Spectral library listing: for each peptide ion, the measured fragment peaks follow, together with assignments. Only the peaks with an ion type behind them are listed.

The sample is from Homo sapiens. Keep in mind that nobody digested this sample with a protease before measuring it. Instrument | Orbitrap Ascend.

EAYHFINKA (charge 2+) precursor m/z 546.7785
110.07 <1792> <imm(H)>
120.08 <786> <imm(F)>
136.08 <9999> <imm(Y)>
173.09 <1016> <a2>
183.08 <652> <b2-H2O>
200.14 <588> <y2-H2O>
201.09 <543> <b2>
201.12 <702> <y2-NH3>
218.15 <1512> <y2>
332.19 <1057> <y3>
365.21 <1064> <y6²⁺>
483.20 <1914> <b4-H2O>
501.21 <945> <b4>
502.25 <1126> <b8²⁺>
575.32 <710> <y5-NH3>
592.35 <1402> <y5>
630.27 <2696> <b5-H2O>
648.28 <1654> <b5>
729.41 <1142> <y6>
743.35 <2374> <b6-H2O>
761.37 <994> <b6>
857.40 <2719> <b7-H2O>
875.41 <2752> <b7>
892.47 <1071> <y7>
Conf.: firm, 99%